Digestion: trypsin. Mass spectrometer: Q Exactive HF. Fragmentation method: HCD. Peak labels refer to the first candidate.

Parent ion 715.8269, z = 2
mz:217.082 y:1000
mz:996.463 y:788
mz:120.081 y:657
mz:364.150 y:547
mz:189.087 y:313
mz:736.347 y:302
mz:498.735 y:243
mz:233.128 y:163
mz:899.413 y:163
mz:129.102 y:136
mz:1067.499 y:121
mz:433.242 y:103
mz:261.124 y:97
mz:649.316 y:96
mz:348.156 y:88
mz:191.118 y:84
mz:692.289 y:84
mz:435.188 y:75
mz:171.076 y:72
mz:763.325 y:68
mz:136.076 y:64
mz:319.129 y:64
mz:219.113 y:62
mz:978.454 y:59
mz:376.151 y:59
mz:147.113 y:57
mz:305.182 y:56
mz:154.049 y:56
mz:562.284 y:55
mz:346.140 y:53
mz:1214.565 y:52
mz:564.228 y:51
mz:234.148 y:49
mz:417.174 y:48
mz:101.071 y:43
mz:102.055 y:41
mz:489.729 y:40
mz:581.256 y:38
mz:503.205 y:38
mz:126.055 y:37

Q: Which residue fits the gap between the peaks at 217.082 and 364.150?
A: The separation is 147.068, consistent with phenylalanine (F) at residue mass 147.068.

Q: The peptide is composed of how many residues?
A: Residues: 13.

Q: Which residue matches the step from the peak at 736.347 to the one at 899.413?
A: The gap comes to 163.066. The residue that fits is tyrosine (Y), residue mass 163.063.

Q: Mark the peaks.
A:
y1	147.11
y2	234.15
y3	305.18
y4	433.24
y5	562.28
y6	649.32
y7	736.35
y8	899.41
y9	996.46
y9(2+)	498.74
y10	1067.50
y11	1214.57
b2	217.08
b3	364.15
b4	435.19
y1-H2O	129.10
y9-H2O	978.45
y9-H2O(2+)	489.73
b3-H2O	346.14
b4-H2O	417.17
a2	189.09
internal FA-CO	191.12
internal FA	219.11
internal PY-CO	233.13
internal PY	261.12
internal EFA	348.16
internal PYSSE	564.23
internal PYSSEQ	692.29
Imm-Q	101.07
Imm-E	102.06
Imm-F	120.08
Imm-Y	136.08

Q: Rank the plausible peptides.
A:
1. SEFAPYSSEQASK [0.99]